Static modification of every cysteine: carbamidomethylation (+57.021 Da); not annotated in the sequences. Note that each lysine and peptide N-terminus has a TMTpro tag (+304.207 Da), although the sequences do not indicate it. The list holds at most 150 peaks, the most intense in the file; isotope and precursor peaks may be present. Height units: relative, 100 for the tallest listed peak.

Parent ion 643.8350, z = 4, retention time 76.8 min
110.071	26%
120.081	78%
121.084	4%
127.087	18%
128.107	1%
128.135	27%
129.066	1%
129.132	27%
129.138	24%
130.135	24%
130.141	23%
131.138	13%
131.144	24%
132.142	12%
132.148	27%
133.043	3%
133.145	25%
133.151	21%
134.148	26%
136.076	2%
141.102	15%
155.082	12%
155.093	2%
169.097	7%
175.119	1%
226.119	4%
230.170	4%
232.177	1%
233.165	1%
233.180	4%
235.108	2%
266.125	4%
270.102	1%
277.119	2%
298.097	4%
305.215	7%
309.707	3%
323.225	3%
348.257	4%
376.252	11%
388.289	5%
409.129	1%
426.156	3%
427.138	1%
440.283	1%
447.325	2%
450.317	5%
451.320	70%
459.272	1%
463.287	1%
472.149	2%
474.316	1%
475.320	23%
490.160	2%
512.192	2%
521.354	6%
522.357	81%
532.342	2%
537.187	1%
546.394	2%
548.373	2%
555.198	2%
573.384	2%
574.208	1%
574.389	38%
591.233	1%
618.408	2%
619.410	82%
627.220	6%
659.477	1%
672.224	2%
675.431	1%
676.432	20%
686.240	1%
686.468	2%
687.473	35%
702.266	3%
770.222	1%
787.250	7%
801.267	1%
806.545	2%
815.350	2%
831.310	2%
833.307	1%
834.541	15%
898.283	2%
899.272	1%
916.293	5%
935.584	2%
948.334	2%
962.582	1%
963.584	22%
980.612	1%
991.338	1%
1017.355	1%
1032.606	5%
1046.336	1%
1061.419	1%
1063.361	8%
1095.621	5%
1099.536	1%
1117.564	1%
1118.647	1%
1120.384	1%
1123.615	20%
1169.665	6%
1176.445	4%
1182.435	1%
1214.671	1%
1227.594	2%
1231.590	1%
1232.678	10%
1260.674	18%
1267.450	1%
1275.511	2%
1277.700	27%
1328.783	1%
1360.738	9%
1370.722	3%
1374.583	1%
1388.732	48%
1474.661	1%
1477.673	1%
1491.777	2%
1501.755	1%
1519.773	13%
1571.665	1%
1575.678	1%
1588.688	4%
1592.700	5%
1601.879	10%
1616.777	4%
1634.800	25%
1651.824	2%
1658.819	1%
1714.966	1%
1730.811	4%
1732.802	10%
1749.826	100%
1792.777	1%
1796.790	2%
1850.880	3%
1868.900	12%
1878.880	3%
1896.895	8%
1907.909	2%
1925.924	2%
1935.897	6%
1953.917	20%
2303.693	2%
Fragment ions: y1 +K 451.320, y2 +A 522.357, y3 +P 619.410, y4 +G 676.432, b1 +A 376.252, b2 +V 475.320, b3 +V 574.389, b4 +L 687.473, b5 +F 834.541, b6 +E 963.584, b7 +C 1123.615, b8 +H 1260.674, b9 +Q 1388.732, b10 +M 1519.773, b11 +D 1634.800, b12 +D 1749.826, b13 +F 1896.895, b14 +G 1953.917, b9-H2O 1370.722, b10-H2O 1501.755, b11-H2O 1616.777, b12-NH3 1732.802, b13-H2O 1878.880, b14-H2O 1935.897, a1 348.257, a2 447.325, a3 546.394, a4 659.477, a5 806.545, a6 935.584, a7 1095.621, a8 1232.678, a9 1360.738, a10 1491.777, a13 1868.900, a14 1925.924, internal-GP-CO 127.087, internal-PA-CO 141.102, internal-GP 155.082, internal-PA 169.097, internal-GPA 226.119, internal-HQ 266.125, internal-CH-CO 270.102, internal-FE 277.119, internal-CH 298.097, internal-ECH-H2O 409.129, internal-CHQ 426.156, internal-ECH 427.138, internal-QMDD 490.160, internal-HQMD 512.192, internal-ECHQ 555.198, internal-FECH 574.208, immonium H 110.071, immonium F 120.081, immonium C(cam) 133.043, intact tag 305.215, reporter 128.135, reporter 129.132, reporter 129.138, reporter 130.135, reporter 130.141, reporter 131.138, reporter 131.144, reporter 132.142, reporter 132.148, reporter 133.145, reporter 133.151, reporter 134.148, immonium F iso1 121.084
Best match: AVVLFECHQMDDFGPAK - almost certain
Precursor error: -0.1 ppm | Bonds covered: 16 of 16 | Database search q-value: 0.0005 | Organism: Rattus norvegicus | Precursor neutral mass: 2571.311 Da | Cleavage: one end was not made by the enzyme | Order taken from the database: none

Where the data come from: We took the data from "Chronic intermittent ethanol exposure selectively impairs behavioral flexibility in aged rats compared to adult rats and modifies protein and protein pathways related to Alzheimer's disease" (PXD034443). The sample was taken from Rattus norvegicus. Recorded for this sample: material: hippocampus; time: aged (70 weeks old at start); tmt mix: ethanol gavage and water gavage rats; fraction: 4. Proteolysis was carried out with trypsin. Spectrometer: Q Exactive HF.